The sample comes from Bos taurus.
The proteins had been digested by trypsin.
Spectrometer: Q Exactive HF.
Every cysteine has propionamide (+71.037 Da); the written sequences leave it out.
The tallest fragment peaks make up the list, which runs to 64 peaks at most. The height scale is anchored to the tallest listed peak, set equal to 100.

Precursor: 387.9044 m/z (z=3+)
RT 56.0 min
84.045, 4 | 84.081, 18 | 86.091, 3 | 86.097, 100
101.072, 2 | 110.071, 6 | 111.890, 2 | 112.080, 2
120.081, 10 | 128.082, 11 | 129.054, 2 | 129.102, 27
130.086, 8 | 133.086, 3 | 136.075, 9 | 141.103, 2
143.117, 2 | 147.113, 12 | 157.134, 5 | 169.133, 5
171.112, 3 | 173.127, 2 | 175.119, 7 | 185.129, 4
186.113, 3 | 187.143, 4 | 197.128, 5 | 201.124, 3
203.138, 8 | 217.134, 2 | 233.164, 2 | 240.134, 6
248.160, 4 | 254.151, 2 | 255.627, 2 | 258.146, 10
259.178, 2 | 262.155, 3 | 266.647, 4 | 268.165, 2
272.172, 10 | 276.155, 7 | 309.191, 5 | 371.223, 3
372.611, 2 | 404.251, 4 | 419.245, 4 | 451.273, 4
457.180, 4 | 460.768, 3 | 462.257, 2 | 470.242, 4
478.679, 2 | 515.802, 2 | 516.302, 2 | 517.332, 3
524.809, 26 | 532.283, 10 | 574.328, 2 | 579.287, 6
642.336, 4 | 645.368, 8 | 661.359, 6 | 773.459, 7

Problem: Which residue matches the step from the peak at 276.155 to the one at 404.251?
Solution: The interval measures 128.096 and matches lysine (K), residue mass 128.095.

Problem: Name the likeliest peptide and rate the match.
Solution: LFRDILKEK
Confidence: very high, 99%

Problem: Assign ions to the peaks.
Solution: 147.113 y1; 276.155 y2; 404.251 y3; 517.332 y4; 451.273 y7++; 524.809 y8++; 532.283 b4; 266.647 b4++; 645.368 b5; 129.102 y1-H2O; 130.086 y1-NH3; 258.146 y2-H2O; 515.802 y8-H2O++; 516.302 y8-NH3++; 371.223 b6-NH3++; 233.164 a2; 84.045 immonium E-H2O; 84.081 immonium K-NH3; 86.097 immonium L/I; 120.081 immonium F